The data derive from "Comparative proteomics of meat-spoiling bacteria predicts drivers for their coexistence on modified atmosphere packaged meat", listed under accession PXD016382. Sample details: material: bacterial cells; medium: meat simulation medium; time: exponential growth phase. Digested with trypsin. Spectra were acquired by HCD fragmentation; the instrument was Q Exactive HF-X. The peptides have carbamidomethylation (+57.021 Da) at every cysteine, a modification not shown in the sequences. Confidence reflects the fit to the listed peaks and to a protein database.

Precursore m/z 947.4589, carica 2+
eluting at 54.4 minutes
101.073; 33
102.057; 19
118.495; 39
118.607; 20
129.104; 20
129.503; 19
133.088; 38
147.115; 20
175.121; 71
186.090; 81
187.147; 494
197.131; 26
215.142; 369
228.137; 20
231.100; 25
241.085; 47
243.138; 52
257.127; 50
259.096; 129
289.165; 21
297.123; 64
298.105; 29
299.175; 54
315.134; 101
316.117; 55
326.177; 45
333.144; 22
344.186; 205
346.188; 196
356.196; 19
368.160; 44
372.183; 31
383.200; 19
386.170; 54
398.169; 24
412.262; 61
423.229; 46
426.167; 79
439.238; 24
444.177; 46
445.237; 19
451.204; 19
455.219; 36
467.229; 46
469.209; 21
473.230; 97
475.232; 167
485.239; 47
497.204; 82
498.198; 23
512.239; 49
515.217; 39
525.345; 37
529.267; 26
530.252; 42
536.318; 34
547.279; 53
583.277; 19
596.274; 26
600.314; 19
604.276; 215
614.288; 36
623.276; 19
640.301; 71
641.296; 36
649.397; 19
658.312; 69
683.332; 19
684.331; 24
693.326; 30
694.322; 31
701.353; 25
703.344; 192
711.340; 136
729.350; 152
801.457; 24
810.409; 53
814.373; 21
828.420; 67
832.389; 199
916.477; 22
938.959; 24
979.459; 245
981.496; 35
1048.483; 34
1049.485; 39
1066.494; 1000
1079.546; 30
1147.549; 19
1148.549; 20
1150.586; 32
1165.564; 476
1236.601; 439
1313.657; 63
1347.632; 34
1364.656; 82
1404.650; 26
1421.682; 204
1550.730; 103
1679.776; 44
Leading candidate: TLEEGQAVSFEVEEGNR (confidence 99%)
Monoisotopic mass: 1892.8752 Da; Precursor error: +14.8 ppm; Cleavages seen: 15 of 16; Protein: Cold-shock protein (CKN69_00580, A0A2R8A1N4); Residues: 40-56; Organism: Carnobacterium divergens; Order not fixed by the main ion series: T1-L2
Explained peaks:
101.073 imm Q
102.057 imm E
175.121 y1
186.090 internal-GQ
187.147 a2
197.131 b2-H2O
215.142 b2
231.100 internal-EE-CO
241.085 internal-EE-H2O
243.138 internal-LE
257.127 internal-GQA
259.096 internal-EE
289.165 y2
297.123 internal-EGQ-H2O
298.105 internal-EEG-H2O
299.175 internal-QAV
315.134 internal-EGQ
316.117 internal-EEG
326.177 b3-H2O
344.186 b3
346.188 y3
356.196 internal-GQAV
372.183 internal-LEE
386.170 internal-EGQA
444.177 internal-EEGQ
445.237 a4
455.219 b4-H2O
473.230 b4
475.232 y4
512.239 b5-H2O
530.252 b5
604.276 y5
640.301 b6-H2O
658.312 b6
701.353 a7
703.344 y6
711.340 y13 2+
729.350 b7
810.409 b8-H2O
814.373 y7-H2O
828.420 b8
832.389 y7
979.459 y8
1048.483 y9-H2O
1049.485 y9-H2O isotope
1066.494 y9
1147.549 y10-H2O
1148.549 y10-H2O isotope
1165.564 y10
1236.601 y11
1347.632 y12-NH3
1364.656 y12
1404.650 y13-NH3
1421.682 y13
1550.730 y14
1679.776 y15